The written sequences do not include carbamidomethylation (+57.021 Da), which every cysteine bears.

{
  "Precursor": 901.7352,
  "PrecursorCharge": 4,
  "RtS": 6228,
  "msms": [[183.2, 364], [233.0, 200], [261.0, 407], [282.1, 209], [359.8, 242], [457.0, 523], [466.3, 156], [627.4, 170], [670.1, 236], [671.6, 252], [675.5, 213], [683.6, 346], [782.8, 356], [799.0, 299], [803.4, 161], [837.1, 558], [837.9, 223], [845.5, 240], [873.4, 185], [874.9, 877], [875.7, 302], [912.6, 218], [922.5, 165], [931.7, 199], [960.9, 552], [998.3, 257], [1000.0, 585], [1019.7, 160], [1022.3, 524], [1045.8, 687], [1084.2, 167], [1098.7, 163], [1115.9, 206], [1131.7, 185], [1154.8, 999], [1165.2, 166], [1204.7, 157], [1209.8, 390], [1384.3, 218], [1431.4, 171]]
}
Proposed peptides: {"MEPIAALLEDDVPVIHLPSPEKPLSPPIVAMER": "90%"}
PTMs: none; Monoisotopic mass: 3602.9092 Da; Error: +0.7 ppm; Explained intensity: 30%; Bonds covered: 8 of 32; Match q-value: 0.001; Observed mass: 3602.912 Da
What each peak is:
y16^2+: 874.9
y18^2+: 1000.0
y8^2+: 457.0
b2: 261.0
y11: 1209.8
y14^2+: 782.8
y27^3+: 998.3
y6^2+: 359.8
y8: 912.6

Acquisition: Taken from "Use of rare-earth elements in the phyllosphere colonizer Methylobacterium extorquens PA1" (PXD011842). Taxon: Methylorubrum extorquens PA1. Recorded for this sample: strain: PA1; material: bacterial cells. Digestion protease: trypsin. MS instrument: Orbitrap Fusion | fragmentation: HCD. Low-resolution MS/MS; allow 0.5 m/z on fragment masses.